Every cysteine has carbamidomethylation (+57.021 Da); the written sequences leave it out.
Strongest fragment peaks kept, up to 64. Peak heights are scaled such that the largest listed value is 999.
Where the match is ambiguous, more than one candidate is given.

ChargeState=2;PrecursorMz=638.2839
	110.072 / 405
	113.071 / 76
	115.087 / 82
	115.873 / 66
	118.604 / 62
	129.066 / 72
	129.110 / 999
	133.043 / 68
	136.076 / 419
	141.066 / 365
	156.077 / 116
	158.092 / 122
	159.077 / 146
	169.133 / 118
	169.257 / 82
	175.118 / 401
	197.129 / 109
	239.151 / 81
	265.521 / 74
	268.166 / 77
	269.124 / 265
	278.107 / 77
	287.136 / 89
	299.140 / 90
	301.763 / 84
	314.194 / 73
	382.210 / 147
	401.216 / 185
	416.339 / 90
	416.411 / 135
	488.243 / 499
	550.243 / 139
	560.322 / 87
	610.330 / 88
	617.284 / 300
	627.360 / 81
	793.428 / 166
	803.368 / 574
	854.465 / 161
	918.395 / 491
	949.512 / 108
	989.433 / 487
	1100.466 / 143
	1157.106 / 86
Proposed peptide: GTQADWESPER (0.99)
Elemental formula: C53H78N16O21 | Error: +0.4 ppm | Share of listed intensity explained: 49% | Cleavages seen: 8 of 10 | Protein: Voltage-dependent R-type calcium channel subunit alpha-1E (CACNA1E, Q15878) | Organism: Homo sapiens | Observed mass: 1274.553 Da
Identified fragments: 141.066 is b2-H2O, 158.092 is y1-NH3, 159.077 is b2, 175.118 is y1, 269.124 is b3-H2O, 287.136 is b3, 401.216 is y3, 488.243 is y4, 550.243 is y9-H2O^2+, 617.284 is y5, 803.368 is y6, 918.395 is y7, 989.433 is y8, 1100.466 is y9-NH3

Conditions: Sampled organism(s): Homo sapiens. For digestion, trypsin was used. Acquisition details: instrument Q Exactive HF, fragmentation HCD.